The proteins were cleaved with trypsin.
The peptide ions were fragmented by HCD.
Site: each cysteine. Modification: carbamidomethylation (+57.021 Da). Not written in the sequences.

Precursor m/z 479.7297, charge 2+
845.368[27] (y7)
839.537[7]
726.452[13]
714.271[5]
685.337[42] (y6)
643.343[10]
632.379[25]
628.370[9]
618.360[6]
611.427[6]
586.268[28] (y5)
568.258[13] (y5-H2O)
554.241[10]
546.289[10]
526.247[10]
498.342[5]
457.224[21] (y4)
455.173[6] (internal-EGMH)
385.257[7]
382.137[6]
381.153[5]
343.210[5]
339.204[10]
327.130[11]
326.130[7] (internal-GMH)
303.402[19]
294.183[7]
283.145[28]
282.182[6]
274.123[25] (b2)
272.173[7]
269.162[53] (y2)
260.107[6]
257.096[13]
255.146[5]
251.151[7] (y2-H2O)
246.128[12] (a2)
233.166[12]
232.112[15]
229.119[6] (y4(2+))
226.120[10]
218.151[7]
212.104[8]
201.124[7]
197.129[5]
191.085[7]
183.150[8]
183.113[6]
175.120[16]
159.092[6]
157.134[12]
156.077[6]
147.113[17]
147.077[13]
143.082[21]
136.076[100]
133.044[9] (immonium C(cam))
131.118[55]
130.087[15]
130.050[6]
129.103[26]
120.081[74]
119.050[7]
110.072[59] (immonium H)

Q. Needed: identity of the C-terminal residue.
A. The residue is leucine or isoleucine (L/I).

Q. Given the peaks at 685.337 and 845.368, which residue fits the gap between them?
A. The match is cysteine (C) with carbamidomethylation: gap 160.031, residue mass 160.031.

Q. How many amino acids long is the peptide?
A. Residues: 8.

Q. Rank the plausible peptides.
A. LCVEGMHL
Posterior probability: 99%

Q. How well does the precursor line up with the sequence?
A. Theory gives m/z 479.7279; the error is then +3.8 ppm.

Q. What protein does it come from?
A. L-2-hydroxyglutarate dehydrogenase, mitochondrial (L2HGDH, Q9VJ28), residues 106 to 113.

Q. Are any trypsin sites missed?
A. Missed cleavages: none.